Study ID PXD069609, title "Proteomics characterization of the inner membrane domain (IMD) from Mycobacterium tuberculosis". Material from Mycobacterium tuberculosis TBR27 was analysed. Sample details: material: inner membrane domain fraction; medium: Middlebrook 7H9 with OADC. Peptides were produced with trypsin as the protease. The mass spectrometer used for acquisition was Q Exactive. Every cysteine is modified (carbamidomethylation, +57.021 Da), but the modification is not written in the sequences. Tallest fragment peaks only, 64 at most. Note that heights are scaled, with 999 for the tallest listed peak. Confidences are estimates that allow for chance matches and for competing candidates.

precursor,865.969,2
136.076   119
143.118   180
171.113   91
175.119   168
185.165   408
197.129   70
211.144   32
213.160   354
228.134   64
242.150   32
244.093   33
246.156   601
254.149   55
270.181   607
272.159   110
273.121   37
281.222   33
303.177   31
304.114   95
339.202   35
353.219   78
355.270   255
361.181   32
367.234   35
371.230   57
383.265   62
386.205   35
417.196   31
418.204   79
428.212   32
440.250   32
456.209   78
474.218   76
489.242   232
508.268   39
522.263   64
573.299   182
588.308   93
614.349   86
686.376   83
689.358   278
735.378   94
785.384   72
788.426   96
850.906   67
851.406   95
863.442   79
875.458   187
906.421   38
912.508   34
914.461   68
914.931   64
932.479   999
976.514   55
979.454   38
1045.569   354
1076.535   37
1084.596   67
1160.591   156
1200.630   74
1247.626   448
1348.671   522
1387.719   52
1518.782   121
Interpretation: LVGITSDIGSVTVAGDAR
Estimated probability: 0.99
Runners-up: n/a
Mods: none
Theoretical neutral mass: 1729.9210 Da
Bond coverage: 16 of 17
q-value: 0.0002
Species: Mycobacterium tuberculosis
Precursor neutral mass: 1729.923 Da
Annotation:
932.479,y10+
270.181,b3+
246.156,y2+
1348.671,y14+
1247.626,y13+
185.165,a2+
213.160,b2+
1045.569,y11+
689.358,y7+
355.270,a4+
489.242,y5+
875.458,y9+
143.118,GI-CO internal
175.119,y1+
1160.591,y12+
1518.782,y16+
272.159,GIT internal
788.426,y8+
304.114,TSD internal
588.308,y6+
171.113,GI internal
686.376,b7+
418.204,y4+
914.461,y10-H2O+
228.134,VAG internal
383.265,b4+
371.230,VGIT internal
254.149,GIT-H2O internal
244.093,AGD internal
361.181,y3+
417.196,ITSD internal